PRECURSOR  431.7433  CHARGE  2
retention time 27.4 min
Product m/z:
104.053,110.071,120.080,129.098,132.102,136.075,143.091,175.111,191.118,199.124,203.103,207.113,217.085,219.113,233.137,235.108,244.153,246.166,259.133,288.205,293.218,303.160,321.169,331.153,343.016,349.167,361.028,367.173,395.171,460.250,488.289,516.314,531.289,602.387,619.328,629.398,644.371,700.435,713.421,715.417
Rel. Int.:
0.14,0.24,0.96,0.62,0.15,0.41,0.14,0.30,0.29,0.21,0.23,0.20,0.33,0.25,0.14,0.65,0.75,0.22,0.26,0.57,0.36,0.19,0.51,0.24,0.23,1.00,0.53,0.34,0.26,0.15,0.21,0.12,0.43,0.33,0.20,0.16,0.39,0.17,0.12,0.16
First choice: FAIAGDLR
Conf.: firm
Other possibilities: -
Mods: none
Molecular formula: C39H63N11O11
Theoretical neutral mass: 861.4709 Da
Precursor error: +1.4 ppm
Cleavages seen: 5 of 7
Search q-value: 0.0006
Cleavage: one end was not made by the enzyme
Stretches of unproven order: A4-G5, L7-R8
Labelled peaks: 120.080: immonium F; 191.118: a2; 219.113: b2; 288.205: y2; 460.250: b5; 531.289: y5; 644.371: y6; 715.417: y7

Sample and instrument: Cleaved with trypsin.